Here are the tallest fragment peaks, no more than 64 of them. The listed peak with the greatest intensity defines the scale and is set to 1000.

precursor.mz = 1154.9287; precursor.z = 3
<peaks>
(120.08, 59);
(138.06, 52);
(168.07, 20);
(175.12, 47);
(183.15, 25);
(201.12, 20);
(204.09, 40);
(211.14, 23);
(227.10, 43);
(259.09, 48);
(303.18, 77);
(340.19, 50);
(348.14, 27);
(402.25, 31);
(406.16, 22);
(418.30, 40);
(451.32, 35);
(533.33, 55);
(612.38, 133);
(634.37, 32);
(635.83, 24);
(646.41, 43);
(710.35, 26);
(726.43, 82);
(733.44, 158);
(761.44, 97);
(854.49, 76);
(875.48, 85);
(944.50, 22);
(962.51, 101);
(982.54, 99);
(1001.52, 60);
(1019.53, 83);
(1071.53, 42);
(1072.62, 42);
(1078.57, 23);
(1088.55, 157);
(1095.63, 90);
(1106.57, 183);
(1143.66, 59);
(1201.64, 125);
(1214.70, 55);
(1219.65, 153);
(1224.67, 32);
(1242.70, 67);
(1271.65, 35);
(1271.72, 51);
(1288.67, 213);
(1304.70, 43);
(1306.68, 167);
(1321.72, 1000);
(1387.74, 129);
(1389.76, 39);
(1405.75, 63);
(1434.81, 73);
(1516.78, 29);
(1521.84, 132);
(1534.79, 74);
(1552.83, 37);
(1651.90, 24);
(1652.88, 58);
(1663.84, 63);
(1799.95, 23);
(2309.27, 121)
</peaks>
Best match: [+304.2071]-LDLDNSGSLSVEEFMSLPELQQNPLVQR [99%]
Modifications: a TMTpro tag on the N-terminus | Error: -0.9 ppm | Share of listed intensity explained: 85% | Cleavages seen: 26 of 27 | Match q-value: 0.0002 | Protein match: Calcineurin subunit B type 1 (Ppp3r1, P63100) | Residues: 30-57 | Organism: Rattus norvegicus | Measured neutral mass: 3461.764 Da | Residues whose order the peaks leave open: P24-L25
Annotation:
175.12  y1
303.18  y2
402.25  y3
612.38  y5
726.43  y6
854.49  y7
982.54  y8
1095.63  y9
1224.67  y10
1321.72  y11
1434.81  y12
1521.84  y13
1652.88  y14
1799.95  y15
418.30  b1
533.33  b2
646.41  b3
761.44  b4
875.48  b5
962.51  b6
1019.53  b7
1106.57  b8
1219.65  b9
1306.68  b10
1405.75  b11
1534.79  b12
1663.84  b13
1304.70  y11-17
944.50  b6-18
1001.52  b7-18
1088.55  b8-18
1201.64  b9-18
1288.67  b10-18
1387.74  b11-18
1516.78  b12-18
733.44  a4
1078.57  a8
183.15  internal LP-28
201.12  internal SL
211.14  internal LP
227.10  internal PE
259.09  internal EE
340.19  internal LPE
406.16  internal EEF
710.35  internal PELQQN
120.08  imm. F

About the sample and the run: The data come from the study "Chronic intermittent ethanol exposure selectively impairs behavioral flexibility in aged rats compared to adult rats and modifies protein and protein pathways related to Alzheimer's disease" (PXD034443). The sample comes from Rattus norvegicus. Experimental condition: material: hippocampus; time: young adult (8 weeks old at start); tmt mix: ethanol gavage and water gavage rats; fraction: 1. Enzyme: trypsin. The spectra were recorded on Q Exactive HF.